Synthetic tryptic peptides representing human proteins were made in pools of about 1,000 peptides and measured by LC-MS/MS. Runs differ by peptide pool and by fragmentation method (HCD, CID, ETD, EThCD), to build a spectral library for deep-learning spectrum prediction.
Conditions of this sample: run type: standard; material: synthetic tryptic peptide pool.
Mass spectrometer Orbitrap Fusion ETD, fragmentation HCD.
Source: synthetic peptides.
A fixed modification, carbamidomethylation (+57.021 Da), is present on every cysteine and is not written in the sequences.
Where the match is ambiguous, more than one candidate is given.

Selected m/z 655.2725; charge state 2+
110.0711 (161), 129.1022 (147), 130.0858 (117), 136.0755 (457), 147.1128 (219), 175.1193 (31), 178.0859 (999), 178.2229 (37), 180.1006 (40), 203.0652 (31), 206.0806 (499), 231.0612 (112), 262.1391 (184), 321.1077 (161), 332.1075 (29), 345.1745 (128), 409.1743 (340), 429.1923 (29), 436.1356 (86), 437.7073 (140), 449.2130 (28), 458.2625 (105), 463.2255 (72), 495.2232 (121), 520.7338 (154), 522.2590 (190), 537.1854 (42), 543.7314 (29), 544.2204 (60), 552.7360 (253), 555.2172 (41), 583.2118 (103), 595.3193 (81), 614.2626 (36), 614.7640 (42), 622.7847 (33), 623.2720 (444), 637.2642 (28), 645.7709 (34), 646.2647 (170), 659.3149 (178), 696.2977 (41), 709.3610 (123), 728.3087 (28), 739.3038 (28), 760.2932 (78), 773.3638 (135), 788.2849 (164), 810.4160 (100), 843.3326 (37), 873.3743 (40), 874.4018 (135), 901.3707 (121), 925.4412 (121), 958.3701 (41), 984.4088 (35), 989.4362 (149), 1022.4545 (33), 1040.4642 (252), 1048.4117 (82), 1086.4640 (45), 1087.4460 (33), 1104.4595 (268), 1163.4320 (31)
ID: (+42.01)-YDDTNHIM(+15.99)DK
Confidence: 80%
Not ruled out: none of these 20%
Precursor neutral mass: 1308.530 Da
Peak labels: imm. H (110.0711); y1-18 (129.1022); y1-17 (130.0858); imm. Y (136.0755); y1 (147.1128); a1 (178.0859); int(DD-28) (203.0652); b1 (206.0806); int(DD) (231.0612); y2 (262.1391); b2 (321.1077); int(DDT) (332.1075); y3-64 (345.1745); y3 (409.1743); y7-17^2 (429.1923); b3 (436.1356); y7^2 (437.7073); y4-64 (458.2625); y8-64^2 (463.2255); y8^2 (495.2232); y9-64^2 (520.7338); y4 (522.2590); b4 (537.1854); y9-18^2 (543.7314); y9-17^2 (544.2204); y9^2 (552.7360); y5-64 (595.3193); p-64^2 (623.2720); p-18^2 (646.2647); y5 (659.3149); y6-64 (709.3610); a6 (760.2932); y6 (773.3638); b6 (788.2849); y7-64 (810.4160); a7 (873.3743); y7 (874.4018); b7 (901.3707); y8-64 (925.4412); b8-64 (984.4088); y8 (989.4362); y9-64 (1040.4642); b8 (1048.4117); y9-18 (1086.4640); y9-17 (1087.4460); y9 (1104.4595); b9 (1163.4320)